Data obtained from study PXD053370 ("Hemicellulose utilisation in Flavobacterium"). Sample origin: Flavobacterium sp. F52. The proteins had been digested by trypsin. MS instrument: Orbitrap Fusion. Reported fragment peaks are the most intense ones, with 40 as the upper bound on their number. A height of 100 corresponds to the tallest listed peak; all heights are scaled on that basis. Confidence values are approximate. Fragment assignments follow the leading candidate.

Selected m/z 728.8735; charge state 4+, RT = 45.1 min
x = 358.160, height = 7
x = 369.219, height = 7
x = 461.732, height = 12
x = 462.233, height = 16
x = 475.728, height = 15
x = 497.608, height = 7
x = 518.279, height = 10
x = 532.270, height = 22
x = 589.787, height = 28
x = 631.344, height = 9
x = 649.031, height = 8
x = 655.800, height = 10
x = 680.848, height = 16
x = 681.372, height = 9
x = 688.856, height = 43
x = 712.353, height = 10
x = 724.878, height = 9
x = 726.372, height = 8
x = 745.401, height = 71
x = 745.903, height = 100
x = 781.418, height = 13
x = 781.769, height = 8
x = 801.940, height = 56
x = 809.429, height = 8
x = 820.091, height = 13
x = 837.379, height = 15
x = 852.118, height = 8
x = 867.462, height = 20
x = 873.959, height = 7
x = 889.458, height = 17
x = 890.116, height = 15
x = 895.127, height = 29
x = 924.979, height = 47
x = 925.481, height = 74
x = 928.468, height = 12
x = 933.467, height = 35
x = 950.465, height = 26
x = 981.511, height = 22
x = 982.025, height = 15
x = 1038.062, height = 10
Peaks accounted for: 631.344 is y11++; 688.856 is y12++; 745.401 is y13++; 801.940 is y14++; 867.462 is y15++; 924.979 is y16++; 981.511 is y17++; 1038.062 is y18++; 852.118 is y22+++; 895.127 is y23+++; 358.160 is b3; 837.379 is b7; 950.465 is b8; 475.728 is b8++; 532.270 is b9++; 589.787 is b10++; 933.467 is b16++; 745.903 is y13++ isotope; 925.481 is y16++ isotope
Match: LDEVDHQILDMLIDNTRVPFTDIAK with an M+1 precursor
How sure: 0.90
Close rivals: none in contention
Mods: none | Calculated mass: 2910.4797 Da | Explained intensity: 73% | Backbone bonds with an ion: 11 of 24 | Precursor neutral mass: 2911.465 Da (M+1 peak) | Order not fixed by the main ion series: L1-D2, V4-Q7, N15-T16, R17-K25